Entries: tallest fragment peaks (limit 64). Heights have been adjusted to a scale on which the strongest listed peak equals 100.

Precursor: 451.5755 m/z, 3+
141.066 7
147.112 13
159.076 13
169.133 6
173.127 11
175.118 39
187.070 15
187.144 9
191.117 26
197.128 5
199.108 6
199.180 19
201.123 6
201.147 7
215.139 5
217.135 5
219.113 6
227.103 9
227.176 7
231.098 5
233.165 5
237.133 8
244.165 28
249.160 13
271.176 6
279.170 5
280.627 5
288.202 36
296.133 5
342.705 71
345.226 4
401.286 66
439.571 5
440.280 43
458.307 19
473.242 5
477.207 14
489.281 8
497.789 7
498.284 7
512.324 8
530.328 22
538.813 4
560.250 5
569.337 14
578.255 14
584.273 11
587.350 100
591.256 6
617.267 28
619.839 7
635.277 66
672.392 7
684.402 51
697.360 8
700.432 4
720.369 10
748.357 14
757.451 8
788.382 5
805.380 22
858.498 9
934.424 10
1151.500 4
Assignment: EEVHTGLGELLR
Match probability: 99%
Close rivals: none
Elemental formula: C58H97N17O20 | Mass error: -3.6 ppm | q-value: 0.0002 | Neutral mass: 1351.705 Da | Termini: one end was not made by the enzyme
Ions assigned:
587.350  y5
401.286  y3
635.277  b6-H2O
175.118  y1
288.202  y2
530.328  y4
805.380  b8-H2O
199.180  int(LL-CO)
187.070  int(GE)
578.255  b5-H2O
569.337  y5-H2O
477.207  b4-H2O
748.357  b7-H2O
159.076  int(TG)
934.424  b9-H2O
858.498  y8
489.281  y9-H2O²⁺
757.451  y7
237.133  int(VH)
141.066  int(TG-H2O)
201.147  y3²⁺
498.284  y9²⁺
227.176  int(LL)
271.176  y2-NH3
231.098  a2
296.133  int(HTG)
700.432  y6
538.813  y10-H2O²⁺

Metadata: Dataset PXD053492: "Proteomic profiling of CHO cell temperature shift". The sample comes from Cricetulus griseus. Conditions of this sample: strain: CHO-K1 (monoclonal antibody producing); material: cells; medium: SFM-II; treatment: temperature shift to 31 °C. The digestion used trypsin. Fragmentation was carried out by HCD, with Orbitrap Eclipse as the instrument.